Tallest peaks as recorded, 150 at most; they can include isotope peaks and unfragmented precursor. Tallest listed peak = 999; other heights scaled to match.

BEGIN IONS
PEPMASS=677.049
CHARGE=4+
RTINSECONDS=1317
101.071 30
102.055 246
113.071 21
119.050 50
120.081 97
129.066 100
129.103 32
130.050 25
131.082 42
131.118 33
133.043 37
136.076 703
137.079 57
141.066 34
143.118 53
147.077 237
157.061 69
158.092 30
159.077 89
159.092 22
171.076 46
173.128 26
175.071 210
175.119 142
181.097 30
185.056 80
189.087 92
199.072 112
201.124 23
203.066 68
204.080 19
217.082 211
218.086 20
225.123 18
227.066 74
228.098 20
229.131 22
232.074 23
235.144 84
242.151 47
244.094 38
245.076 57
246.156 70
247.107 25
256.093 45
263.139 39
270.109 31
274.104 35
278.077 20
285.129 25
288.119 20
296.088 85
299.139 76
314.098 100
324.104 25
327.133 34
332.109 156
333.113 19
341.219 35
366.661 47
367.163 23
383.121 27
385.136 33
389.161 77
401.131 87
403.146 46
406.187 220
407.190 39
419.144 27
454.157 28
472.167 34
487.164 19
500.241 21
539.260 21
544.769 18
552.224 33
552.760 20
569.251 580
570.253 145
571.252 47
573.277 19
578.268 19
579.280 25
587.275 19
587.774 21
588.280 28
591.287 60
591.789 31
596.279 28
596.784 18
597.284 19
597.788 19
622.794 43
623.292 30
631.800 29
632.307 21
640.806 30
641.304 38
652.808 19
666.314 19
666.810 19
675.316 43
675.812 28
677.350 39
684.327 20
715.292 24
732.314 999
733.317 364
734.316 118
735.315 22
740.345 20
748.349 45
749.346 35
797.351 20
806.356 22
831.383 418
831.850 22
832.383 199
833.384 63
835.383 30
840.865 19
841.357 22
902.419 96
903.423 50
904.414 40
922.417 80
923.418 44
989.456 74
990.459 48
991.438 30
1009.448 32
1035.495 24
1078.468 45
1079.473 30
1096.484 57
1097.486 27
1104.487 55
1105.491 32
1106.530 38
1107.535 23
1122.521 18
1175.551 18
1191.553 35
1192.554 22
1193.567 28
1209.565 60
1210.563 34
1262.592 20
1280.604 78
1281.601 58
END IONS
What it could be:
* SSSTAYMELNSLTSEDSAVYYC(cam)AR	90%
PTMs: carbamidomethylation on C22
Chemical formula: C113H173N29O44S2
Monoisotopic mass: 2704.1633 Da
Matched intensity: 72%
Backbone bonds with an ion: 10 of 23
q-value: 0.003
Stretches of unproven order: S3-E15
Assignments: y5 at 732.314, Imm-Y at 136.076, y4 at 569.251, y6 at 831.383, y5 isotope at 733.317, Imm-E at 102.055, a2 at 147.077, y3 at 406.187, SE internal at 217.082, b2 at 175.071, y6 isotope at 832.383, SED internal at 332.109, y4 isotope at 570.253, y1 at 175.119, y5 2nd isotope at 734.316, SE-H2O internal at 199.072, SED-H2O internal at 314.098, y7 at 902.419, ST internal at 189.087, SA internal at 159.077, VY-CO internal at 235.144, DS-H2O internal at 185.056, y3-NH3 at 389.161, YY-CO internal at 299.139, ED-H2O internal at 227.066, y8 at 989.456, y2 at 246.156, b2-H2O at 157.061, DS internal at 203.066, y6 2nd isotope at 833.384, Imm-Y isotope at 137.079, ED internal at 245.076, y9 at 1104.487, y7 isotope at 903.423, y8 isotope at 990.459, y5++ at 366.661, y4 2nd isotope at 571.252, ST-H2O internal at 171.076, EDSA internal at 403.146, DSA-H2O internal at 256.093, SA-CO internal at 131.082, y3 isotope at 407.190, VY internal at 263.139, b3-H2O at 244.094, Imm-C(cam) at 133.043, DSA internal at 274.104, SA-H2O internal at 141.066, YY internal at 327.133, y4-NH3 at 552.224, y9 isotope at 1105.491, y1-NH3 at 158.092, SEDS internal at 419.144, SL-CO internal at 173.128, YC(cam) internal at 324.104, y4++ at 285.129, y5-NH3 at 715.292, y5++ isotope at 367.163, C(cam)A internal at 232.074, SL internal at 201.124, y5 3rd isotope at 735.315, y2-NH3 at 229.131, SE internal isotope at 218.086, YYC(cam) internal at 487.164, C(cam)A-CO internal at 204.080, SED internal isotope at 333.113

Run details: Digestion: trypsin. Mass spectrometer: Q Exactive HF. Fragmentation method: HCD.